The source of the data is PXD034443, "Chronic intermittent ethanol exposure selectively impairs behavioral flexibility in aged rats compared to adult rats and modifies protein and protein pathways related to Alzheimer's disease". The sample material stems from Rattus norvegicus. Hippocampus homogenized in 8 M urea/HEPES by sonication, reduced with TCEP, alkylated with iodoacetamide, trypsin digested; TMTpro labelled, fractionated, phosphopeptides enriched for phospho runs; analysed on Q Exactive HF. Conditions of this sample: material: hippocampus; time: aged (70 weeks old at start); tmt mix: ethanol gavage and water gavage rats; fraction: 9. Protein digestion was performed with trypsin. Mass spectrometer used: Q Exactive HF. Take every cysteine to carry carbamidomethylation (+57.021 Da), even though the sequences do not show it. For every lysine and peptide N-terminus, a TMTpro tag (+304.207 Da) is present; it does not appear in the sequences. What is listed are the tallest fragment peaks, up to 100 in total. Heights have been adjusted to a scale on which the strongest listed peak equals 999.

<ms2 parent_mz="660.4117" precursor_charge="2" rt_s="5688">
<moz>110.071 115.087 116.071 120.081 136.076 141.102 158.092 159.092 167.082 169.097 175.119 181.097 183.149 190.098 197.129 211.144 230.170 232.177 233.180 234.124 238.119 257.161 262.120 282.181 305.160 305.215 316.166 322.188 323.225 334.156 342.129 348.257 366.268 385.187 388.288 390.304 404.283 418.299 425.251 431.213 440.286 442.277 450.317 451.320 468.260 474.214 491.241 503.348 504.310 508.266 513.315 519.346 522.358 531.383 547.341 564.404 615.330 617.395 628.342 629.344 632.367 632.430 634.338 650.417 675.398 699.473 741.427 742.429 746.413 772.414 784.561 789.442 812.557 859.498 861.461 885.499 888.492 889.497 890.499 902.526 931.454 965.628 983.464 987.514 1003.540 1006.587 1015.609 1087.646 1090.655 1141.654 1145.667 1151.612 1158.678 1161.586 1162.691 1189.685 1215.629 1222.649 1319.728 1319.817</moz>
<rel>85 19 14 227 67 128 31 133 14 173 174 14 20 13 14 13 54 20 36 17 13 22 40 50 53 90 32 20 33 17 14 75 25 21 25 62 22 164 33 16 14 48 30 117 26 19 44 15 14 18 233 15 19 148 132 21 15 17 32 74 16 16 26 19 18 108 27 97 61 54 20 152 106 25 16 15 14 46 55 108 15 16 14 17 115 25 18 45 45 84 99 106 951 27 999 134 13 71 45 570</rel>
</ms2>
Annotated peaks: 175.119: y1+ +R; 322.188: y2+ +F; 508.266: y3+ +W; 789.442: y6+ +PAI; 902.526: y7+ +I; 418.299: b1+ +I; 531.383: b2+ +I; 699.473: b4+ +PA; 812.557: b5+ +I; 158.092: y1-NH3+; 305.160: y2-NH3+; 491.241: y3-NH3+; 772.414: y6-NH3+; 885.499: y7-NH3+; 390.304: a1+; 784.561: a5+; 1319.817: precursor+; 282.181: internal IPA; 468.260: internal PAIW; 615.330: internal PAIWF; 120.081: imm(F); 159.092: imm(W); 305.215: tag ion
Peptide call: IIPAIWFR
Confidence: confident
Modified residues: only the fixed ones | Chemical formula: C60[13C]7H103N13[15N]2O12 | Calculated mass: 1318.8086 Da | Explained intensity: 32% | Cleavages seen: 6 of 7 | Neutral mass: 1318.809 Da | Stretches of unproven order: P3-A4